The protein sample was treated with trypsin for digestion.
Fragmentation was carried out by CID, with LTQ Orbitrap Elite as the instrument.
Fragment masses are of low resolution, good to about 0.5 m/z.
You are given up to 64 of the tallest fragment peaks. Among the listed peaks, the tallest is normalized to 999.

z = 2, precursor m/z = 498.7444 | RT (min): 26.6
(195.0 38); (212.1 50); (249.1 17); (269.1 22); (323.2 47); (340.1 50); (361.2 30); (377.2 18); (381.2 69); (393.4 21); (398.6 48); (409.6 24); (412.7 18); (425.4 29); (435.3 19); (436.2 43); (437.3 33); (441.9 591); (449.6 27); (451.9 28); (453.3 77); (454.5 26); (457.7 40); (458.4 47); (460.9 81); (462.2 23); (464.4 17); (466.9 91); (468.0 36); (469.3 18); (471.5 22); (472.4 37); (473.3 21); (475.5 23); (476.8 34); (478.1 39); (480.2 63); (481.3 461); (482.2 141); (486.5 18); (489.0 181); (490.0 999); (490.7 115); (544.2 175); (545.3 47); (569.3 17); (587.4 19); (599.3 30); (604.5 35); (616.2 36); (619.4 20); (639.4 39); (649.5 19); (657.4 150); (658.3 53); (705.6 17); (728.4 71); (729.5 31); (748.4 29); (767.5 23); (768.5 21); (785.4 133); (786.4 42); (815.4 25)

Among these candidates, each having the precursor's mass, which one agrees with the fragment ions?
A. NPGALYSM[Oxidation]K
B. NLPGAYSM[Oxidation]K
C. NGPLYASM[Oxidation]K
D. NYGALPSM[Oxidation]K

Option A.

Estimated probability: 0.99
What each peak is: b2-NH3 = 195.0; b2 = 212.1; b3 = 269.1; b4-NH3 = 323.2; b4 = 340.1; y3 = 381.2; b5-NH3 = 436.2; y8^2+ = 441.9; b5 = 453.3; precursor-H2O^2+ = 490.0; y4 = 544.2; y4 iso1 = 545.3; b6-NH3 = 599.3; b6 = 616.2; y5 = 657.4; y5 iso1 = 658.3; y6 = 728.4; y6 iso1 = 729.5; y7 = 785.4; y7 iso1 = 786.4